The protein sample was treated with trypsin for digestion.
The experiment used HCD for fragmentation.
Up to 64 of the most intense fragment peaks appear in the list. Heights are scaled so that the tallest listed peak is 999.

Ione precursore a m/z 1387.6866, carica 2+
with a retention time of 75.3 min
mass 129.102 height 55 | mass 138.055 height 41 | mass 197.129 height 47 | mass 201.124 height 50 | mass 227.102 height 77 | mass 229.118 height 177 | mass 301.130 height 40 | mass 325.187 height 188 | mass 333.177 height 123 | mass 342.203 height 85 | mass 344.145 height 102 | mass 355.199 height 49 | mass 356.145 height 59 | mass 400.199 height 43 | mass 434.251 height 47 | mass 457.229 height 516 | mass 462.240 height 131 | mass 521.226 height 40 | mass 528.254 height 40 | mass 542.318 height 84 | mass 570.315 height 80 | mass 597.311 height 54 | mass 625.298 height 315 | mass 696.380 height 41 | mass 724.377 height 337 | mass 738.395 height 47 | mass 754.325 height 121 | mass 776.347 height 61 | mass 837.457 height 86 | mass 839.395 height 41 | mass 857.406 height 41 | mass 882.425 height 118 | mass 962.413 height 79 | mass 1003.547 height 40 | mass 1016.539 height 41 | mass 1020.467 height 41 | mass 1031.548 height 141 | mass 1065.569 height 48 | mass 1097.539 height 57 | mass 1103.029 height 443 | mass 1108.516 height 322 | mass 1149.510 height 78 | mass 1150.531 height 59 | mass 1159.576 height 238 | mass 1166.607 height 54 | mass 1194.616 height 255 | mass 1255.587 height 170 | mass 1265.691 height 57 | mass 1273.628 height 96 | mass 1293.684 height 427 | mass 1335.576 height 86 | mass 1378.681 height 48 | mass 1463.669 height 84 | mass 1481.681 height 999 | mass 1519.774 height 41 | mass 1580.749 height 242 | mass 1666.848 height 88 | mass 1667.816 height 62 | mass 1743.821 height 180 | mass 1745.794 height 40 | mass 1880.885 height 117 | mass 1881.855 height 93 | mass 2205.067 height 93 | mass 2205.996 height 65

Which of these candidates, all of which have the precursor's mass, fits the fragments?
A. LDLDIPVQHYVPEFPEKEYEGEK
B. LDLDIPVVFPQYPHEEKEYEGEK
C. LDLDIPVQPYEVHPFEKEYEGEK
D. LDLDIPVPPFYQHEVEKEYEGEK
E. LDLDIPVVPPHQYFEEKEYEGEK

Candidate A, LDLDIPVQHYVPEFPEKEYEGEK. Number of matched b and y ions: 22 for A, 11 for B, 14 for C, 11 for D and 11 for E.

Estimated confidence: near certain, 99%
Assigned peaks: y1-H2O at 129.102; internal PV at 197.129; a2 at 201.124; internal PE at 227.102; b2 at 229.118; internal HY at 301.130; internal PVQ at 325.187; y3 at 333.177; b3 at 342.203; internal DLD at 344.145; internal PEK at 355.199; internal HYV at 400.199; b4 at 457.229; internal VQHY at 528.254; a5 at 542.318; b5 at 570.315; internal PVQHYV at 724.377; y6 at 754.325; internal PEKEYE at 776.347; y7 at 882.425; b9 at 1031.548; y18(2+) at 1103.029; y9 at 1108.516; y19(2+) at 1159.576; b10 at 1194.616; y10 at 1255.587; a11 at 1265.691; y21(2+) at 1273.628; b11 at 1293.684; precursor-H2O(2+) at 1378.681; y12-H2O at 1463.669; y12 at 1481.681; b13 at 1519.774; y13 at 1580.749; b14 at 1666.848; y14 at 1743.821; y15 at 1880.885; y18 at 2205.067